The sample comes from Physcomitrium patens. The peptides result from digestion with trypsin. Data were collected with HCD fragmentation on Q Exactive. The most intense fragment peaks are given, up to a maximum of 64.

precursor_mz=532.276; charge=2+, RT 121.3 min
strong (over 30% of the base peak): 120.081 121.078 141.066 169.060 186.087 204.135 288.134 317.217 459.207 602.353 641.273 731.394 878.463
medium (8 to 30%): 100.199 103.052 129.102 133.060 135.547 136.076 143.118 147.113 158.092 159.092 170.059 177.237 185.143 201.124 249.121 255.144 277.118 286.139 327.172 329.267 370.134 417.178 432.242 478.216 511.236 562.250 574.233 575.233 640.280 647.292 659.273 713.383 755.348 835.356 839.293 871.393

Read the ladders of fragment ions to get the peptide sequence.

The precursor is at m/z 532.276, its charge is 2+, and its neutral mass is 1062.537 Da.

y series from the C-terminal end, starting value H2O + H+ (19.018):
y1 147.113: +128.095 = K
y2 204.135: +57.022 = G
y3 317.217: +113.082 = L/I
y4 432.242: +115.025 = D
y6 602.353: +170.111 = a gap that fits A + V, or G + L/I (order open)
y7 731.394: +129.041 = E
y8 878.463: +147.069 = F
Remaining mass between the last y ion and MH+: 185.08 = a gap that fits A + N, or G + Q (order open)

Together the steps give (185.08 Da)FE(170.111 Da)DLGK, with each open stretch written as its mass. L stands for leucine or isoleucine, which have the same mass.

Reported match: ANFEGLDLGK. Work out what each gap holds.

185.08 = AN (calculated 185.080)
170.111 = GL (calculated 170.106)
Total: 1062.535 Da calculated, 1062.537 Da from the precursor.

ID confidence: firm, 99%
Peak annotations: imm(F) = 120.081, y1-H2O = 129.102, y1 = 147.113, a2 = 158.092, b2-NH3 = 169.060, b2 = 186.087, y2 = 204.135, int FE = 277.118, int GLD = 286.139, y3 = 317.217, y4 = 432.242, y6 = 602.353, y7-H2O = 713.383, y7 = 731.394, y8 = 878.463